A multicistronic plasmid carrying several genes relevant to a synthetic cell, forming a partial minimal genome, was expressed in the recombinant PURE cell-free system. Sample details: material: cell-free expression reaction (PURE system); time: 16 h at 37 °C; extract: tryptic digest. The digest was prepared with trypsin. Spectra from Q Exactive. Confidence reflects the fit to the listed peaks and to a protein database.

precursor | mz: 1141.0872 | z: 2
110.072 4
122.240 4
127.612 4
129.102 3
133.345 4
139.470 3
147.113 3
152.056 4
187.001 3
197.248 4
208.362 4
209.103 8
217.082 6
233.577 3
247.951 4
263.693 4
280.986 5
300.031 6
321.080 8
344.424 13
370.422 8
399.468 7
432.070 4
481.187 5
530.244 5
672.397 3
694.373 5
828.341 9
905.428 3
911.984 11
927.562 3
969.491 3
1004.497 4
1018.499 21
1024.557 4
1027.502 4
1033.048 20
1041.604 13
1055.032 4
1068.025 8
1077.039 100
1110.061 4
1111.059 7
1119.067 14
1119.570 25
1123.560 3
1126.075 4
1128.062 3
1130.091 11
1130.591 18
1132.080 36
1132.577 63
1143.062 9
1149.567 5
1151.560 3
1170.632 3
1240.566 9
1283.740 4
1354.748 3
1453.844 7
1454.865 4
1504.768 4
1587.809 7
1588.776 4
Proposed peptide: SELEAFEVALENVRPTVEVK, carrying a sodium ion in place of a proton (+21.982 Da) at an undetermined site
Est. probability: 90%
Measured neutral mass: 2280.160 Da
What each peak is: 129.102 = y1-H2O; 147.113 = y1; 217.082 = b2; 481.187 = b4; 672.397 = y6; 828.341 = b7; 927.562 = y8; 1018.499 = b18(2+); 1024.557 = y18-NH3(2+); 1033.048 = y18(2+); 1041.604 = y9; 1068.025 = b19(2+); 1132.080 = precursor-H2O(2+); 1132.577 = precursor-NH3(2+); 1170.632 = y10; 1240.566 = b11; 1283.740 = y11; 1354.748 = y12; 1453.844 = y13